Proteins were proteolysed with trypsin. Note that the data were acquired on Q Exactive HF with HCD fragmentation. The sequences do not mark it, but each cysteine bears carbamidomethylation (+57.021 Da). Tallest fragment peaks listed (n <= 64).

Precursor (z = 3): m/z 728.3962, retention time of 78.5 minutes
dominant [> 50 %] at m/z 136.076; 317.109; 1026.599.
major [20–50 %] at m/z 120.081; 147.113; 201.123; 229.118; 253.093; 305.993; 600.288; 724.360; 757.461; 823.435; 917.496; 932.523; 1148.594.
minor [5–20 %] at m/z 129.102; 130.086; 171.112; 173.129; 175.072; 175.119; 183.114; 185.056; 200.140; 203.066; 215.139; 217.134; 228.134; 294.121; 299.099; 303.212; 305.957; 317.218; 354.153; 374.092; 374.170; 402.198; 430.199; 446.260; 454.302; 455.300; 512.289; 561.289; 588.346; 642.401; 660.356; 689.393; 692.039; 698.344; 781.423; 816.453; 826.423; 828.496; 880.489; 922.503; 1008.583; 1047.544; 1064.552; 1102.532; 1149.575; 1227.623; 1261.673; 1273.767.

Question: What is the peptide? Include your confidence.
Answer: DHSTIGIVVLTDGSVTGIDRK
Confidence: 99%
Next best: nothing close

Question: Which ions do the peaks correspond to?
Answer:
  147.11 y(1)
  303.21 y(2)
  588.35 y(5)
  689.39 y(6)
  932.52 y(9)
  1047.54 y(10)
  1148.59 y(11)
  1261.67 y(12)
  253.09 b(2)
  724.36 b(7)
  823.44 b(8)
  922.50 b(9)
  129.10 y(1)-H2O
  130.09 y(1)-NH3

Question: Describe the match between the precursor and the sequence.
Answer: Theory gives m/z 728.3937; the error is then +3.4 ppm.

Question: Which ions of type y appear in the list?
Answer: y1, y2, y5, y6, y9, y10, y11 and y12.

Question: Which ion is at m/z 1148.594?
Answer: What appears at m/z 1148.594 is y(11), namely the last 11 residues (TDGSVTGIDRK), charge 1+.